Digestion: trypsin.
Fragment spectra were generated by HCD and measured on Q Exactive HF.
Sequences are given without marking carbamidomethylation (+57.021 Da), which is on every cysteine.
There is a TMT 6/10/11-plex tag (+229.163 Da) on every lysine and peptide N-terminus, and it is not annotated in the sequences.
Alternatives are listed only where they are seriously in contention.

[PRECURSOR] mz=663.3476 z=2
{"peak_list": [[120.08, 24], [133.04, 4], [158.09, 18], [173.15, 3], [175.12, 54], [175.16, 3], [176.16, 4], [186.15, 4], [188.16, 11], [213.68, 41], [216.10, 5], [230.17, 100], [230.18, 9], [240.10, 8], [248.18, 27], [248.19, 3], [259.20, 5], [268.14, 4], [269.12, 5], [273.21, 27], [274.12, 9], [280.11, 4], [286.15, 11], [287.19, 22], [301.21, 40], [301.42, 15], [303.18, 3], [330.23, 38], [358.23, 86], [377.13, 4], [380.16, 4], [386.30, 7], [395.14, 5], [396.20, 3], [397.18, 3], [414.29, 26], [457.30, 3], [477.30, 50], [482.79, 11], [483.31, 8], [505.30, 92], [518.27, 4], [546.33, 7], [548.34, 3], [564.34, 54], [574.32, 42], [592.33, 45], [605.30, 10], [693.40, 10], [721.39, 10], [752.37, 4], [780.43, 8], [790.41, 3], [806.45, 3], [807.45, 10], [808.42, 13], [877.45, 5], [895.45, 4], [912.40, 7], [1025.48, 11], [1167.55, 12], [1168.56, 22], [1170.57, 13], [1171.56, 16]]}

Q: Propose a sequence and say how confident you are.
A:
#1 ALCFSSQQR (prob. 0.99)

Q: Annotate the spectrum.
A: 230.17 tag ion | 175.12 y_1 | 574.32 b_3 | 301.21 b_1 | 273.21 a_1 | 414.29 b_2 | 120.08 Imm-F | 158.09 y_1-NH3 | 808.42 b_5 | 1025.48 y_8 | 286.15 y_2-NH3 | 605.30 y_5 | 693.40 a_4 | 721.39 b_4 | 780.43 a_5 | 912.40 y_7 | 546.33 a_3 | 386.30 a_2 | 395.14 internal-CFS | 877.45 b_6-H2O | 752.37 y_6 | 518.27 y_4 | 133.04 Imm-C(cam) | 895.45 b_6 | 377.13 internal-CFS-H2O | 303.18 y_2 | 790.41 b_5-H2O

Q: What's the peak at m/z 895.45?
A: At m/z 895.45: b_6, corresponding to the first 6 residues (ALCFSS), charge 1+.

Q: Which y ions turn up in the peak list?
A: y1, y2, y4, y5, y6, y7 and y8.